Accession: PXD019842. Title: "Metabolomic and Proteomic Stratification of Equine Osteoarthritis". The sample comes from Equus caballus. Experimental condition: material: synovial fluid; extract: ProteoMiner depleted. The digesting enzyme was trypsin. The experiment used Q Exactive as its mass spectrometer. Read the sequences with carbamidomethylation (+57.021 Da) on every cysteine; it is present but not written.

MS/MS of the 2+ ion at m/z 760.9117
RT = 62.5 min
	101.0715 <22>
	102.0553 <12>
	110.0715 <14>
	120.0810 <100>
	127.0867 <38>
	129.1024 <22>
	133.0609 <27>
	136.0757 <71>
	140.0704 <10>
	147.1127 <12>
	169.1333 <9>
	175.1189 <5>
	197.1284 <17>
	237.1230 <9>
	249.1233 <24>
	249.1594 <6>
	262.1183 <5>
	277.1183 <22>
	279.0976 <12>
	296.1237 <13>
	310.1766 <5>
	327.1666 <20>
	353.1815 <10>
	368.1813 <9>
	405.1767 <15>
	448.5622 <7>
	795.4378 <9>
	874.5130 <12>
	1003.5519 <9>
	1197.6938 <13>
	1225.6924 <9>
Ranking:
#1 FEQLELRPVLYN, very strong
Modifications: none
Error: +3.5 ppm
Matched intensity: 68%
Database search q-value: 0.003
Protein: C4a anaphylatoxin (LOC100059239, A0A9L0R7H5)
Organism: Equus caballus
Neutral mass: 1519.809 Da
Specificity: one end was not made by the enzyme
Ions assigned:
	101.0715 <22> imm Q
	102.0553 <12> imm E
	110.0715 <14> none
	120.0810 <100> imm F
	127.0867 <38> none
	129.1024 <22> none
	133.0609 <27> y(1)
	136.0757 <71> imm Y
	140.0704 <10> none
	147.1127 <12> none
	169.1333 <9> int PV-CO
	175.1189 <5> none
	197.1284 <17> int PV
	237.1230 <9> none
	249.1233 <24> a(2)
	249.1594 <6> none
	262.1183 <5> none
	277.1183 <22> b(2)
	279.0976 <12> y(2)-NH3
	296.1237 <13> y(2)
	310.1766 <5> none
	327.1666 <20> none
	353.1815 <10> none
	368.1813 <9> none
	405.1767 <15> b(3)
	448.5622 <7> none
	795.4378 <9> none
	874.5130 <12> y(7)
	1003.5519 <9> y(8)
	1197.6938 <13> a(10)
	1225.6924 <9> b(10)